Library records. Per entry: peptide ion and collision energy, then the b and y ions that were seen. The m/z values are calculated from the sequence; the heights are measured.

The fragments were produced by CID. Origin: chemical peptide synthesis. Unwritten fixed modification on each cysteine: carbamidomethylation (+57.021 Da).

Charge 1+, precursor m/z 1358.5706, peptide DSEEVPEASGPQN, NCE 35
502.226 -- 20 = y5
560.220 -- 10 = b5
573.263 -- 40 = y6
799.358 -- 999 = y8
857.352 -- 90 = b8
898.427 -- 80 = y9
944.384 -- 130 = b9
1001.406 -- 80 = b10
1027.469 -- 30 = y10
1156.512 -- 20 = y11
1226.517 -- 50 = b12
1243.544 -- 20 = y12

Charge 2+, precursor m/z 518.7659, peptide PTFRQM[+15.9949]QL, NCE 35
199.108 -- 100 = b2
260.160 -- 60 = y2
315.672 -- 20 = b5++
346.176 -- 10 = b3
389.189 -- 110 = b6++
407.196 -- 70 = y3
419.716 -- 20 = y6++
453.219 -- 999 = b7++
470.239 -- 50 = y7++
502.277 -- 160 = b4
535.254 -- 20 = y4
630.336 -- 100 = b5
691.356 -- 90 = y5
777.371 -- 230 = b6
838.424 -- 300 = y6
905.430 -- 30 = b7
939.472 -- 110 = y7

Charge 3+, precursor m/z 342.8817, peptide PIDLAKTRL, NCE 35
132.102 -- 63 = y1
195.129 -- 21 = y3++
211.144 -- 95 = b2
259.176 -- 95 = y4++
288.203 -- 21 = y2
294.695 -- 179 = y5++
319.697 -- 95 = b6++
326.171 -- 579 = b3
351.237 -- 683 = y6++
389.251 -- 389 = y3
408.751 -- 768 = y7++
439.255 -- 137 = b4
448.272 -- 84 = b8++
465.293 -- 999 = y8++
510.292 -- 63 = b5
517.346 -- 210 = y4
588.383 -- 84 = y5

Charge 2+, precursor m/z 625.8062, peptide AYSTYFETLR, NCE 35
235.108 -- 190 = b2
322.140 -- 90 = b3
389.251 -- 190 = y3
414.716 -- 20 = y6++
423.187 -- 50 = b4
465.240 -- 40 = y7++
508.756 -- 140 = y8++
518.293 -- 290 = y4
586.251 -- 400 = b5
590.288 -- 70 = y9++
665.362 -- 999 = y5
733.319 -- 110 = b6
828.425 -- 370 = y6
862.362 -- 100 = b7
929.473 -- 220 = y7
1016.505 -- 779 = y8

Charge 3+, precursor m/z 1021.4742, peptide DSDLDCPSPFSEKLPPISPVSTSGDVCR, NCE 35
318.093 -- 10 = b3
431.177 -- 10 = b4
434.218 -- 30 = y3
539.253 -- 60 = y10++
546.204 -- 30 = b5
582.769 -- 30 = y11++
606.266 -- 30 = y5
687.838 -- 40 = y13++
693.298 -- 30 = y6
706.235 -- 60 = b6
736.364 -- 999 = y14++
792.906 -- 30 = y15++
794.346 -- 50 = y7
796.351 -- 60 = b14++
844.877 -- 40 = b15++
856.954 -- 70 = y16++
881.378 -- 100 = y8
890.320 -- 40 = b8
893.404 -- 30 = b16++
921.475 -- 50 = y17++
949.946 -- 150 = b17++
964.991 -- 120 = y18++
980.447 -- 40 = y9
987.372 -- 20 = b9
993.462 -- 200 = b18++
1038.525 -- 20 = y19++
1077.499 -- 200 = y10
1087.052 -- 170 = y20++
1130.568 -- 40 = y21++
1134.441 -- 30 = b10
1135.038 -- 50 = b21++
1164.531 -- 200 = y11
1179.094 -- 440 = y22++
1185.562 -- 20 = b22++
1221.473 -- 10 = b11
1229.078 -- 20 = b23++
1259.109 -- 50 = y23++
1277.615 -- 20 = y12
1315.102 -- 30 = b25++
1316.623 -- 140 = y24++
1350.515 -- 20 = b12
1373.165 -- 10 = y25++
1374.668 -- 60 = y13
1471.721 -- 90 = y14
1474.194 -- 20 = y27++
1478.610 -- 20 = b13
1591.694 -- 180 = b14

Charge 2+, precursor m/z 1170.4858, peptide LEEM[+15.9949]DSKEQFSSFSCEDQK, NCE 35
372.177 -- 53 = b3
390.198 -- 210 = y3
519.212 -- 105 = b4
634.239 -- 263 = b5
679.272 -- 263 = y5
721.271 -- 105 = b6
766.304 -- 579 = y6
831.354 -- 53 = b14++
849.366 -- 158 = b7
853.870 -- 158 = y14++
911.369 -- 105 = b15++
913.372 -- 421 = y7
975.890 -- 105 = b16++
978.408 -- 421 = b8
984.901 -- 105 = y16++
1000.404 -- 579 = y8
1033.404 -- 53 = b17++
1049.422 -- 683 = y17++
1087.436 -- 999 = y9
1097.433 -- 105 = b18++
1106.467 -- 631 = b9
1113.944 -- 53 = y18++
1234.505 -- 683 = y10
1253.535 -- 421 = b10
1340.568 -- 210 = b11
1362.563 -- 368 = y11
1427.599 -- 105 = b12
1491.606 -- 579 = y12
1574.668 -- 315 = b13
1619.701 -- 158 = y13
1661.700 -- 53 = b14
1706.733 -- 736 = y14
1821.731 -- 105 = b15
1950.773 -- 158 = b16

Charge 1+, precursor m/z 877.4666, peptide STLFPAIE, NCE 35
261.145 -- 40 = y2
429.234 -- 999 = y4
449.239 -- 40 = b4
546.292 -- 20 = b5
576.303 -- 200 = y5
617.329 -- 130 = b6
689.387 -- 60 = y6
730.413 -- 889 = b7

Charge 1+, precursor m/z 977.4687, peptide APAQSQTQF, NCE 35
294.145 -- 20 = y2
368.193 -- 220 = b4
395.193 -- 70 = y3
455.225 -- 90 = b5
523.251 -- 50 = y4
583.283 -- 340 = b6
610.283 -- 150 = y5
684.331 -- 320 = b7
738.342 -- 150 = y6
809.379 -- 90 = y7
812.390 -- 999 = b8
906.432 -- 170 = y8

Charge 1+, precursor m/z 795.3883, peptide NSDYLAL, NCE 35
317.109 -- 40 = b3
479.286 -- 60 = y4
480.173 -- 130 = b4
593.257 -- 669 = b5
594.313 -- 30 = y5
664.294 -- 999 = b6

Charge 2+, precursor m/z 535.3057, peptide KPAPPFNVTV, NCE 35
219.134 -- 370 = y2
226.155 -- 70 = b2
297.192 -- 150 = b3
318.202 -- 20 = y3
376.708 -- 30 = b7++
394.245 -- 40 = b4
426.242 -- 150 = b8++
432.245 -- 30 = y4
476.766 -- 999 = b9++
638.366 -- 90 = b6
676.366 -- 20 = y6
752.409 -- 120 = b7
773.419 -- 200 = y7
844.456 -- 110 = y8
851.477 -- 829 = b8
952.525 -- 150 = b9